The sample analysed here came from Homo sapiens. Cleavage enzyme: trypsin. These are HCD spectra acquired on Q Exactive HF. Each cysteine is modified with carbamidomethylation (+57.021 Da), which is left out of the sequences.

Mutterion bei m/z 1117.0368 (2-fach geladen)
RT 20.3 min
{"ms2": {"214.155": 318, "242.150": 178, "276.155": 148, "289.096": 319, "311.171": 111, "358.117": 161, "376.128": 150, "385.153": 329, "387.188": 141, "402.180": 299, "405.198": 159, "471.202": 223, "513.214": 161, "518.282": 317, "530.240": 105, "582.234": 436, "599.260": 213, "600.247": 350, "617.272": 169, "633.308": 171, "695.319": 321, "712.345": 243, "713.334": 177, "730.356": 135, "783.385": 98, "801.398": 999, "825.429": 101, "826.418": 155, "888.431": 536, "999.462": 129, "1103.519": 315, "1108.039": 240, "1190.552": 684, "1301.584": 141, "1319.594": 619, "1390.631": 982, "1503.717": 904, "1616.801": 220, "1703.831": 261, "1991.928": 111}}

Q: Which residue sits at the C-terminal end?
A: K, lysine.

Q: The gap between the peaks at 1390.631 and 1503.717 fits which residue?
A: The separation is 113.086, consistent with leucine or isoleucine (L/I) at residue mass 113.084.

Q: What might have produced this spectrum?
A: QICQSILAESSQSPADLEEK
Assignment confidence: very high, 99%

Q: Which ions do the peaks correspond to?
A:
| m/z | ion |
|---|---|
| 276.16 | y2 |
| 405.20 | y3 |
| 518.28 | y4 |
| 633.31 | y5 |
| 801.40 | y7 |
| 888.43 | y8 |
| 1103.52 | y10 |
| 1190.55 | y11 |
| 1319.59 | y12 |
| 1390.63 | y13 |
| 1503.72 | y14 |
| 1616.80 | y15 |
| 1703.83 | y16 |
| 1991.93 | y18 |
| 242.15 | b2 |
| 402.18 | b3 |
| 530.24 | b4 |
| 617.27 | b5 |
| 730.36 | b6 |
| 387.19 | y3-H2O |
| 783.39 | y7-H2O |
| 999.46 | y9-NH3 |
| 1301.58 | y12-H2O |
| 385.15 | b3-NH3 |
| 513.21 | b4-NH3 |
| 599.26 | b5-H2O |
| 600.25 | b5-NH3 |
| 712.35 | b6-H2O |
| 713.33 | b6-NH3 |
| 825.43 | b7-H2O |
| 826.42 | b7-NH3 |
| 214.16 | a2 |
| 1108.04 | parent-H2O²⁺ |
| 289.10 | int. CQ |
| 358.12 | int. CQS-H2O |
| 376.13 | int. CQS |

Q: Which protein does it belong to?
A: Ubl carboxyl-terminal hydrolase 18 (USP18, Q9UMW8), residues 10 to 29.